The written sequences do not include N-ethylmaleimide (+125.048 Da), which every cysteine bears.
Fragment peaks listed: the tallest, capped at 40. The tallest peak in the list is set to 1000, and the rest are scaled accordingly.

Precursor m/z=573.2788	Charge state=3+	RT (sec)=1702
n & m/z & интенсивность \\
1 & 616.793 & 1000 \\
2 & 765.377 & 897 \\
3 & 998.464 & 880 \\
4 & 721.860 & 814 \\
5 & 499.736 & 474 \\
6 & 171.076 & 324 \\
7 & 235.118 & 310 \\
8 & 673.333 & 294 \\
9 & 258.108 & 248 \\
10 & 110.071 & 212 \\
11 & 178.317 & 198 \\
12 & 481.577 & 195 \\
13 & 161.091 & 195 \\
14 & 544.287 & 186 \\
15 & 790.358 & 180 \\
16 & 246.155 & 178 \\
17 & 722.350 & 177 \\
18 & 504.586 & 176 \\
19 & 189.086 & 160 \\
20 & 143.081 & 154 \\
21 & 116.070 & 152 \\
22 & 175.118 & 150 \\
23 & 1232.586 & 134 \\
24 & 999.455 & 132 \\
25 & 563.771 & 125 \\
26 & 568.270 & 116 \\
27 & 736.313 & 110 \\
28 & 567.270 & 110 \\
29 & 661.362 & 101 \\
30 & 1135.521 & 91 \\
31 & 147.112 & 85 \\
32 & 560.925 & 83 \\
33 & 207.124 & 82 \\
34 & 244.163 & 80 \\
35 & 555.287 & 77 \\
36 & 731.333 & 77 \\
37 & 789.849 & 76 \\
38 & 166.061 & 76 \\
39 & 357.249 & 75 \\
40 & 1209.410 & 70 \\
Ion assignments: 175.118 is y1 | 544.287 is y5 | 998.464 is y10 | 499.736 is y10++ | 1135.521 is y11 | 568.270 is y11++ | 1232.586 is y12 | 616.793 is y12++ | 673.333 is y13++ | 721.860 is y14++ | 481.577 is y14+++ | 765.377 is y15++ | 189.086 is b2 | 171.076 is b2-H2O | 258.108 is b3-H2O | 161.091 is a2 | 567.270 is prec-H2O+++ | 207.124 is internal PH-CO | 235.118 is internal PH | 110.071 is immonium H
Interpretation: STSPLPHPGANDSNAPR
Probability correct: 99%
Monoisotopic mass: 1716.8180 Da
Precursor error: -2.0 ppm
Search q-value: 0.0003
Precursor neutral mass: 1716.815 Da

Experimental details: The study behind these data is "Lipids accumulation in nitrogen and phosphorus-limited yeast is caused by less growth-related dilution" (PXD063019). Organisms in this study: Yarrowia lipolytica and Rhodotorula toruloides. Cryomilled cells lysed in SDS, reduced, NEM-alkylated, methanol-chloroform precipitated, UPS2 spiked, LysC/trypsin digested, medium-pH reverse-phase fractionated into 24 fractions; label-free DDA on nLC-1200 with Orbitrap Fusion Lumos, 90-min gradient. Sample conditions: strain: IFO0880; material: cells; method: label-free data-dependent acquisition, Orbitrap Fusion Lumos. The protease used was trypsin. Which fragmentation method? HCD.